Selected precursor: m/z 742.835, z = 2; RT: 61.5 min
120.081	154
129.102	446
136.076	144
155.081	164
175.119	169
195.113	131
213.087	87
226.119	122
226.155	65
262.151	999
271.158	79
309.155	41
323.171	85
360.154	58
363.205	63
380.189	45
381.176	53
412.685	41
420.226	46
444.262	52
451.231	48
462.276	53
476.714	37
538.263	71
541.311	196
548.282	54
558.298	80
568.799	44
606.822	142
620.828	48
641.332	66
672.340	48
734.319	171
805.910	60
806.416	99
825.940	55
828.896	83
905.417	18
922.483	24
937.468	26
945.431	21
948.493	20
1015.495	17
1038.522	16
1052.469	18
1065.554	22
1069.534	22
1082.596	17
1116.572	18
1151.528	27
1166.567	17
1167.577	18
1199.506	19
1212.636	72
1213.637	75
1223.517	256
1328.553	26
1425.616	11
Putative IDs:
  REFFMFSYDSR (very high, 99%)
Modifications: none | Theoretical neutral mass: 1483.6554 Da | Explained intensity: 39% | Bonds covered: 6 of 10 | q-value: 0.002 | From protein: Protein TASOR (Tasor, Q69ZR9) | Residues: 566-576 | Protein's organism: Mus musculus | Measured neutral mass: 1483.655 Da | Residues whose order the peaks leave open: F4-S7, Y8-D9
Assigned peaks: y1 at 175.119; y2 at 262.151; y8 at 1052.469; y9 at 1199.506; y10 at 1328.553; b7 at 945.431; b9 at 1223.517; y3-17 at 360.154; prec-17^2 at 734.319; immonium F at 120.081; immonium Y at 136.076

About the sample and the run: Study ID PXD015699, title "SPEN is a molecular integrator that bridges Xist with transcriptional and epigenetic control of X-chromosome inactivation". Sampled organism(s): Mus musculus. Conditions of this sample: material: nuclear extract; extract: GFP-trap immunoprecipitate. The protease here was trypsin. Tandem mass spectra were obtained on Q Exactive HF-X by means of HCD fragmentation.